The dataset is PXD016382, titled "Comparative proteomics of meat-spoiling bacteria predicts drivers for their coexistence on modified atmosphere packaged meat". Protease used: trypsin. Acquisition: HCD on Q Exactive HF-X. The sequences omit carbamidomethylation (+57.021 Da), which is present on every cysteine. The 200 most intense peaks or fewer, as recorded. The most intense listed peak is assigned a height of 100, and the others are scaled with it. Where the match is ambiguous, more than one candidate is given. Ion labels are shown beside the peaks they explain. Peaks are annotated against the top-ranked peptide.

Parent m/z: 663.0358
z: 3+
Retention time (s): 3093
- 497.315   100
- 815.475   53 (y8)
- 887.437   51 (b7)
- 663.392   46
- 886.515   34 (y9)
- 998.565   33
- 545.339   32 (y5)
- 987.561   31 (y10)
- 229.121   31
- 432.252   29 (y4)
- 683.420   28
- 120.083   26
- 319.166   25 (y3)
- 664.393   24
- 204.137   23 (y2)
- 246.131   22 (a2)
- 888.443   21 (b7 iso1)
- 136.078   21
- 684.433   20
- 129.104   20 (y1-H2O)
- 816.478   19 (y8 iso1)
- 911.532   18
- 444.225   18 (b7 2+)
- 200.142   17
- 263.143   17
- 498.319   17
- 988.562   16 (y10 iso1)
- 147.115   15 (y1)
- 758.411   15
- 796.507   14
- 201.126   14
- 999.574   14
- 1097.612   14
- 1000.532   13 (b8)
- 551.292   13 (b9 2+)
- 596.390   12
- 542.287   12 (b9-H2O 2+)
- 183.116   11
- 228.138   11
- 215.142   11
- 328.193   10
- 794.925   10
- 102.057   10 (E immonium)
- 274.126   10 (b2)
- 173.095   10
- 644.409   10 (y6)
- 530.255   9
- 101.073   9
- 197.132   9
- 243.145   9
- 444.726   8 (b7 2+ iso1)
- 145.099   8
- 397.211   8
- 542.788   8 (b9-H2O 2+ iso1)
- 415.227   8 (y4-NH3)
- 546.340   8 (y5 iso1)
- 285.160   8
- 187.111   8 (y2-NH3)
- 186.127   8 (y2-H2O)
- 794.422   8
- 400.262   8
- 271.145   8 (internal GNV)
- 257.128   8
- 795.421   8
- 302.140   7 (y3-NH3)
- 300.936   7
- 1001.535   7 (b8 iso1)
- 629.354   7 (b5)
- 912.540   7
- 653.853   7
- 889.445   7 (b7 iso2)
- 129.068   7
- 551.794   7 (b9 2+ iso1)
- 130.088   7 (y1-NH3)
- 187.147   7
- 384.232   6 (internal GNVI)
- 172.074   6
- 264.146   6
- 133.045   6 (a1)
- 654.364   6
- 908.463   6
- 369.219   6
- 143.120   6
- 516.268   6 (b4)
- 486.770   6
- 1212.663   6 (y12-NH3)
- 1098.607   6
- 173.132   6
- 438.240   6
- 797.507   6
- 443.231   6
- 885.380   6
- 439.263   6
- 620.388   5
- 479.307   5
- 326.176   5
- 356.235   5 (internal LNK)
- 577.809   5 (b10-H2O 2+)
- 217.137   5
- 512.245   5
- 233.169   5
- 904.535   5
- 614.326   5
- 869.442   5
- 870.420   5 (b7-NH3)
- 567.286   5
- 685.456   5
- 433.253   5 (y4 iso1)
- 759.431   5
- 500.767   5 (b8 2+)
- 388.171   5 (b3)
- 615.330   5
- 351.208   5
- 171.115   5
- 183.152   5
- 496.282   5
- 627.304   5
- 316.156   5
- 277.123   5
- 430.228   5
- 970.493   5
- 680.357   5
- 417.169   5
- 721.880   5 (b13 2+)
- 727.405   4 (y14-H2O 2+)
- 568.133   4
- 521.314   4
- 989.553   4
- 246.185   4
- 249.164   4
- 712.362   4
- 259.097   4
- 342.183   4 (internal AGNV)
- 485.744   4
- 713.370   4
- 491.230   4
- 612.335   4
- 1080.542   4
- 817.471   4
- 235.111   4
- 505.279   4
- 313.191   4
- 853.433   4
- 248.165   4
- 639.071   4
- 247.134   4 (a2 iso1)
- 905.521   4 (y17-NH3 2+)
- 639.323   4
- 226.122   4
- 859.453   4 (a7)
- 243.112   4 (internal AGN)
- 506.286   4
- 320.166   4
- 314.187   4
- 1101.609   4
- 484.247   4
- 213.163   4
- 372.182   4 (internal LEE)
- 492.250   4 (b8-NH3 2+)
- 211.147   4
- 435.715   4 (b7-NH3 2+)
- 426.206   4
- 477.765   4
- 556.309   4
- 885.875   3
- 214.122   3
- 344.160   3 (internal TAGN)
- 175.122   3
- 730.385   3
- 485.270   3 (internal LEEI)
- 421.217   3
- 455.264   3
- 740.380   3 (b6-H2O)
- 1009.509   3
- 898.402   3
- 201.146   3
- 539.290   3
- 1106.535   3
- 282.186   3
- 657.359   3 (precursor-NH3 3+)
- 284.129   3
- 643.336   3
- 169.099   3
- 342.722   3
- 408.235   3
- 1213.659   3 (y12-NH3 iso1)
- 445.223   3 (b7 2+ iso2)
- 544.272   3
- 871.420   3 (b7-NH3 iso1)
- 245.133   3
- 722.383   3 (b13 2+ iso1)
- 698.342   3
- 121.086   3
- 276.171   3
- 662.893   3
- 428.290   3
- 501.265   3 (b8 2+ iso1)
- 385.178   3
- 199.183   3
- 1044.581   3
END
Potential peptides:
1) CLNKLEEITAGNVIIDGK, probability 99%
PTMs: only the fixed ones
Chemical formula: C85H147N23O29S
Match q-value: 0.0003
Protein's organism: Brochothrix thermosphacta
Measured neutral mass: 1986.086 Da
Order not fixed by the main ion series: C1-L2, G11-N12
Further peaks fit a co-eluting peptide: LDVSDLSVPPGVK (2+), giving b2 229.121, y2 246.185, b3 328.193, y4 400.262, y5 497.315, b5 530.255, y6 596.390, b6 643.336, y7 683.420, y8 796.507, y9 911.532, y10 998.565